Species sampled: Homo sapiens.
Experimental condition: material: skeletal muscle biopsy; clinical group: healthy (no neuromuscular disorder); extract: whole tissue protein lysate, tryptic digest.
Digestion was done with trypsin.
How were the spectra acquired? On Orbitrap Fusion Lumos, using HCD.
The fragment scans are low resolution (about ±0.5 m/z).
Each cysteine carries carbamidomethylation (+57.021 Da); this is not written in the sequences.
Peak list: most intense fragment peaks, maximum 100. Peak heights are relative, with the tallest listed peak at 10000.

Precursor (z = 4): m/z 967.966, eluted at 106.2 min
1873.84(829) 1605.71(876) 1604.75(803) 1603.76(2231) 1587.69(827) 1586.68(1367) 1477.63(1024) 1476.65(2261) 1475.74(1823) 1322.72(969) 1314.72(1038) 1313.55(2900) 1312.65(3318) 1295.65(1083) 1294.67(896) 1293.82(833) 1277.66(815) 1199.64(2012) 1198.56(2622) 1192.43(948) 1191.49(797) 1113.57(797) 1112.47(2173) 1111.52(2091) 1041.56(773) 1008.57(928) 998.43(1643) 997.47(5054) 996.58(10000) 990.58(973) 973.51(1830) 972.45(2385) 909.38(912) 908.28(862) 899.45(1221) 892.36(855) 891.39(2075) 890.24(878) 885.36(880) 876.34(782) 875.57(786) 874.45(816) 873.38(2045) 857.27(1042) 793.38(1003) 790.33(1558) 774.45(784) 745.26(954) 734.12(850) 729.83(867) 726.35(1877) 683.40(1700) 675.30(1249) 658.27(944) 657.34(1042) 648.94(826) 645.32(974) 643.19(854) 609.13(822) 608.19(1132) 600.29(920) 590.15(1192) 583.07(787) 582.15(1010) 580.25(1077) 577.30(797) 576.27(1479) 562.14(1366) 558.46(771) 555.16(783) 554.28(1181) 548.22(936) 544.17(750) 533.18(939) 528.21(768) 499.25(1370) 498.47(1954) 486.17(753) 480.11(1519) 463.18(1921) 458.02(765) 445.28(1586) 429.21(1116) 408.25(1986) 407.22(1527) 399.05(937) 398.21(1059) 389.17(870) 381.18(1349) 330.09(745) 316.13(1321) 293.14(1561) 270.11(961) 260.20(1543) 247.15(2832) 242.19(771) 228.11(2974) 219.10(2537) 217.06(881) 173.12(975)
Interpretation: FVSEIVDTVYEDGDSIQVGLVQYNSDPTDEFFLK
Assignment confidence: 99%
Mods: none
Elemental formula: C175H258N38O61
Calculated mass: 3867.8255 Da
Matched intensity: 50%
Bond coverage: 18 of 33
Neutral mass: 3867.835 Da
Residues whose order the peaks leave open: F1-V2, S3-E4, Y10-V21, T28-D29, L33-K34
Fragment ions: 219.10 [a_2]; 242.19 [y_2-H2O]; 247.15 [b_2]; 260.20 [y_2]; 316.13 [b_3-H2O]; 407.22 [y_3]; 445.28 [b_4-H2O]; 463.18 [b_4]; 554.28 [y_4]; 576.27 [b_5]; 657.34 [b_6-H2O]; 675.30 [b_6]; 683.40 [y_5]; 790.33 [b_7]; 873.38 [b_8-H2O]; 874.45 [b_8-H2O M+1]; 891.39 [b_8]; 892.36 [b_8 M+1]; 899.45 [y_7]; 972.45 [b_9-H2O]; 973.51 [b_9-H2O M+1]; 990.58 [b_9]; 996.58 [y_8]; 997.47 [y_8 M+1]; 1041.56 [y_18-H2O^2+]; 1111.52 [y_9]; 1198.56 [y_10]; 1199.64 [y_10 M+1]; 1312.65 [y_11]; 1313.55 [y_11 M+1]; 1475.74 [y_12]; 1586.68 [y_13-NH3]; 1587.69 [y_13-NH3 M+1]; 1603.76 [y_13]; 1604.75 [y_13 M+1]